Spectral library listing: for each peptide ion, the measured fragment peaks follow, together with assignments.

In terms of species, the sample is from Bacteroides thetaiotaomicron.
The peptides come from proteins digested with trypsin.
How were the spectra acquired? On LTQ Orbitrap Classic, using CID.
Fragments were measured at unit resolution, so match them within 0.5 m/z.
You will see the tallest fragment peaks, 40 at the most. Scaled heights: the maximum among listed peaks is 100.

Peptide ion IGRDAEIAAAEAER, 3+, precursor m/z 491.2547
275.34 (I=10)
304.32 (I=14) [y_2]
323.78 (I=17) [y_6++]
357.24 (I=14) [y_3-H2O]
359.13 (I=16) [y_7++]
364.25 (I=10)
375.31 (I=49) [y_3]
378.25 (I=20) [b_7++]
392.74 (I=11)
398.38 (I=19)
399.85 (I=19)
413.83 (I=59) [b_8++]
428.27 (I=13)
435.36 (I=18)
440.20 (I=10)
449.30 (I=77) [b_9++]
452.13 (I=13)
470.70 (I=18)
472.37 (I=14)
473.38 (I=18)
475.85 (I=18) [b_10-H2O++]
481.68 (I=40)
482.51 (I=17)
484.81 (I=11) [b_10++]
504.36 (I=81) [y_4]
549.43 (I=57) [b_11++]
575.37 (I=100) [y_5]
584.80 (I=22) [b_12++]
642.42 (I=21) [b_6]
646.41 (I=78) [y_6]
649.48 (I=16) [b_13++]
667.48 (I=13)
713.42 (I=24)
717.38 (I=24) [y_7]
755.40 (I=20) [b_7]
784.44 (I=32)
795.48 (I=24)
796.48 (I=10)
826.53 (I=20) [b_8]
855.53 (I=20)
Confidence: 99%

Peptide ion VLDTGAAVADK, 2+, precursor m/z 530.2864
185.18 (I=8) [a_2]
213.11 (I=15) [b_2]
262.25 (I=3) [y_2]
266.20 (I=2)
284.17 (I=2)
328.20 (I=5) [b_3]
333.23 (I=10) [y_3]
383.25 (I=2)
384.32 (I=4)
401.34 (I=3) [a_4]
402.44 (I=2)
415.36 (I=2)
429.25 (I=8) [b_4]
432.29 (I=5) [y_4]
480.90 (I=3) [y_10++]
485.70 (I=2)
486.39 (I=3)
499.06 (I=2)
503.36 (I=6) [y_5]
511.39 (I=3)
512.41 (I=6)
513.40 (I=3)
521.29 (I=64) [precursor-H2O++]
521.98 (I=11)
557.28 (I=4)
574.40 (I=6) [y_6]
628.32 (I=3) [b_7]
631.35 (I=15) [y_7]
632.51 (I=2) [y_7 13C]
709.53 (I=2) [b_8-H2O]
727.39 (I=7) [b_8]
731.80 (I=2)
732.45 (I=15) [y_8]
733.53 (I=3) [y_8 13C]
798.36 (I=4) [b_9]
829.50 (I=7) [y_9-H2O]
847.47 (I=100) [y_9]
848.56 (I=13) [y_9 13C]
913.35 (I=3) [b_10]
960.48 (I=4) [y_10]
Confidence: 99%